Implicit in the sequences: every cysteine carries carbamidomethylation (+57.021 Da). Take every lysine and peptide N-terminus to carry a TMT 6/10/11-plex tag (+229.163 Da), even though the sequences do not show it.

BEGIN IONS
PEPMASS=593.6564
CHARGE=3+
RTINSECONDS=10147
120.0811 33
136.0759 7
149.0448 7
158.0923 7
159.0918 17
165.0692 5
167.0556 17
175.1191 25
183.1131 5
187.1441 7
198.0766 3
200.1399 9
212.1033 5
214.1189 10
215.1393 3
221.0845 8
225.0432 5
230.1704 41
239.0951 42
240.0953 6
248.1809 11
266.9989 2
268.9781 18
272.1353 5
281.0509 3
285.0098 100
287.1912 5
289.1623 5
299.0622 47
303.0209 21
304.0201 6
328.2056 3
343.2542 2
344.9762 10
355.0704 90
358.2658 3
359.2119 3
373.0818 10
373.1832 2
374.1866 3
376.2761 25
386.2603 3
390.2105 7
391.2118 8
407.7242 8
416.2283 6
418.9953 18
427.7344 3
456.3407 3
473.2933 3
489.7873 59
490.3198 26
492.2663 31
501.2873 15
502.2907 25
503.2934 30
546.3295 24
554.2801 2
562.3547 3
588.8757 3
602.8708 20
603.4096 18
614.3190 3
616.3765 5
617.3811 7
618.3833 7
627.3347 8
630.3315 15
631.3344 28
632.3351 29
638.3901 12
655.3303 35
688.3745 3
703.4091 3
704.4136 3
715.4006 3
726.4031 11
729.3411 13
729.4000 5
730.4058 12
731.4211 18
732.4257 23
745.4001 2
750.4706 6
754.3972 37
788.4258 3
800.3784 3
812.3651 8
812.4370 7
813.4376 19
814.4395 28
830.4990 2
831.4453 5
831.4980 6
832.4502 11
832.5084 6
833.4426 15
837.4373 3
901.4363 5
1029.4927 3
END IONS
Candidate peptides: {"FDYVM[+15.9949]QFLNK": 0.99}
Calculated mass: 1777.9479 Da; Mass error: -0.3 ppm; Backbone bonds with an ion: 8 of 9; Protein: Glutaminase kidney isoform, mitochondrial (GLS, O94925); Protein positions: 355-364; Observed mass: 1777.947 Da
What each peak is:
cleaved tag	230.1704
b(4)	754.3972
b(3)	655.3303
immonium F	120.0811
b(2)	492.2663
y(2)	490.3198
y(1)	376.2761
y(3)	603.4096
a(4)	726.4031
a(3)	627.3347
immonium Y	136.0759
y(4)	750.4706
b(5)	901.4363
y(2)-NH3	473.2933
y(1)-H2O	358.2658
b(5)-CH4SO	837.4373
b(6)	1029.4927

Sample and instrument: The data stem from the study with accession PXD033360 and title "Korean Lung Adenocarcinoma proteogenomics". Species of origin: Homo sapiens. Experimental condition: material: lung tissue; clinical group: never-smoker lung adenocarcinoma without EGFR or ALK alteration; extract: tryptic peptides, high-pH reversed-phase fraction, global proteome; fraction: 3. For digestion, trypsin was used. Instrument used: Q Exactive. Fragmentation used: HCD.